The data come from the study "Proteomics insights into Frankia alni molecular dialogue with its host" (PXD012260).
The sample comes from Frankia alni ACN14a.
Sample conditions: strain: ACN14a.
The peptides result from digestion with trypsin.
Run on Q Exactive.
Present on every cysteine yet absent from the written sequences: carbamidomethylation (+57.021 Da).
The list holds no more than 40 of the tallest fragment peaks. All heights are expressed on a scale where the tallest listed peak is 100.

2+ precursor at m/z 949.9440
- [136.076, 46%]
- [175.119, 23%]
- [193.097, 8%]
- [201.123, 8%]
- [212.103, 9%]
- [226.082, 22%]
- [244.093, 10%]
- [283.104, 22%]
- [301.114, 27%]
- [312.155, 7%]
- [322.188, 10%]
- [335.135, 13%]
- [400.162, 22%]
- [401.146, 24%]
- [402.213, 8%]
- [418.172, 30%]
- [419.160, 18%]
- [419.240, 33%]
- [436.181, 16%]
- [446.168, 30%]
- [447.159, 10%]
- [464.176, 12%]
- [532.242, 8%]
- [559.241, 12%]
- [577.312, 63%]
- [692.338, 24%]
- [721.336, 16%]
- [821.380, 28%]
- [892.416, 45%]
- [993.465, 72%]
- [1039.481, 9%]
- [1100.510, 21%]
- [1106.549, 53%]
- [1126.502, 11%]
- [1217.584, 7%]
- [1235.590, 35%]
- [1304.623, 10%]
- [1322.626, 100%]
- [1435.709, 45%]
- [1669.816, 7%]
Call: ENGYLSELTAEDGTPFR (very high)
Mods: none; Elemental formula: C82H123N21O31; Monoisotopic mass: 1897.8694 Da; Precursor mass error: +2.1 ppm; Bonds covered: 14 of 16; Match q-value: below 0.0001; From protein: Formyl-CoA transferase (FRAAL3596, Q0RJS2); Position in protein: 343-359; Species: Frankia alni; Precursor neutral mass: 1897.873 Da; Residues the ladder does not order: E1-N2, G13-T14
Annotated peaks:
175.119 y1
322.188 y2
419.240 y3
577.312 y5
692.338 y6
821.380 y7
892.416 y8
993.465 y9
1106.549 y10
1235.590 y11
1322.626 y12
1435.709 y13
244.093 b2
301.114 b3
464.176 b4
402.213 y3-NH3
1217.584 y11-H2O
1304.623 y12-H2O
226.082 b2-H2O
283.104 b3-H2O
446.168 b4-H2O
436.181 a4
201.123 internal-LS
335.135 internal-NGY
136.076 immonium Y